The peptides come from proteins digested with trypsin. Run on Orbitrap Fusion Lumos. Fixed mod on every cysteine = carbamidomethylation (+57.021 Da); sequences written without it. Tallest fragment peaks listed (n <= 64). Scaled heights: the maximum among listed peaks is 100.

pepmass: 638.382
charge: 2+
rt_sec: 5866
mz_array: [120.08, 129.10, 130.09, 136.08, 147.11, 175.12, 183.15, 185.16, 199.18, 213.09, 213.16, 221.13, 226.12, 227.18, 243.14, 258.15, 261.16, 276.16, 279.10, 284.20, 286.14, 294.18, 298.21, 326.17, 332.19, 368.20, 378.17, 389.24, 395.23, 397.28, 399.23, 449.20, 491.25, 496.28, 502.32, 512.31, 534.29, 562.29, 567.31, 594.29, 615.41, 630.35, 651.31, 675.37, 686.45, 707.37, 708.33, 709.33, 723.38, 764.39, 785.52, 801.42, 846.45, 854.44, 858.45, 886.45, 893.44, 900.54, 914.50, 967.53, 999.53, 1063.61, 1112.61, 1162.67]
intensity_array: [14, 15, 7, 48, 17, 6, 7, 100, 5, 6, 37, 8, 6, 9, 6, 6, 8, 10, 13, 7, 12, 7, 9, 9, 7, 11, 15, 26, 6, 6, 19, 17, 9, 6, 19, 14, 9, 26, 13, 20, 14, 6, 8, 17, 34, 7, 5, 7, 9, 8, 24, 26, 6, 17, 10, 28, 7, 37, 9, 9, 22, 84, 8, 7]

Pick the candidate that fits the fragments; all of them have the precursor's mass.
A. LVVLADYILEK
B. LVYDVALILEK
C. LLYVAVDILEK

Choose B, LVYDVALILEK.

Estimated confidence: confident
Fragment ions:
129.10: y1-H2O
130.09: y1-NH3
136.08: immonium Y
147.11: y1
185.16: a2
199.18: internal-LI-CO
213.16: b2
227.18: internal-LI
243.14: internal-LE
258.15: y2-H2O
276.16: y2
279.10: internal-YD
284.20: internal-VAL
286.14: internal-DVA
298.21: internal-ALI
378.17: internal-VYD
389.24: y3
397.28: internal-VALI
399.23: internal-DVAL
449.20: internal-YDVA
491.25: b4
502.32: y4
615.41: y5
686.45: y6
785.52: y7
900.54: y8
1063.61: y9
1162.67: y10